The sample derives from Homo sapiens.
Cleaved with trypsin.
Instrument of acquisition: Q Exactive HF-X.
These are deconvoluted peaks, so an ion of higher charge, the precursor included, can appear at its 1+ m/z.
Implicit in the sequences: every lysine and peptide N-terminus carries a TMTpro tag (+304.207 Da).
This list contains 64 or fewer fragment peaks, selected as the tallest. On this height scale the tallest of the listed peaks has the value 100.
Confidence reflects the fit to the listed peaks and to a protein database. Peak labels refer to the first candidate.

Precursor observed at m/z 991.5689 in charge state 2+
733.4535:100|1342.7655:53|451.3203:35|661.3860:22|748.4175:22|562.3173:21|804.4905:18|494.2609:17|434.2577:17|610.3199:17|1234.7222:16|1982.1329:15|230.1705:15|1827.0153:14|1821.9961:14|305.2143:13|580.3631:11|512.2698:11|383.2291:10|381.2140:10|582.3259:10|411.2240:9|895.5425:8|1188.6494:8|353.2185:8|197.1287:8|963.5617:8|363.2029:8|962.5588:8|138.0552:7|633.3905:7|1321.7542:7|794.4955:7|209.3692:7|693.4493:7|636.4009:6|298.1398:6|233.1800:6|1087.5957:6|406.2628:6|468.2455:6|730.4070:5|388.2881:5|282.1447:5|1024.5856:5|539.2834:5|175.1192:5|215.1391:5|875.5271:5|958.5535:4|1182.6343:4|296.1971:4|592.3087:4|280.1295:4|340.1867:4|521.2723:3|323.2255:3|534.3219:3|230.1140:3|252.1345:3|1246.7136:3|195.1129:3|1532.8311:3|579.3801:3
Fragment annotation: y1 (451.3203) | y2 (580.3631) | y3 (693.4493) | y4 (794.4955) | y5 (895.5425) | y6 (1024.5856) | y8 (1234.7222) | y9 (1321.7542) | b1 (434.2577) | b2 (562.3173) | b3 (661.3860) | b4 (748.4175) | b6 (958.5535) | b7 (1087.5957) | b8 (1188.6494) | b4-18 (730.4070) | a1 (406.2628) | a2 (534.3219) | a3 (633.3905) | parent (1982.1329) | int(PLE) (340.1867) | intact tag (305.2143)
Candidates, best first: {"EQVSPLETTLEK": 0.99}
Modified residues: only the fixed ones
Calculated monoisotopic mass: 1981.1229 Da
Error: +0.2 ppm
Taxon: Homo sapiens
Order not shown by the fragments: P5-L6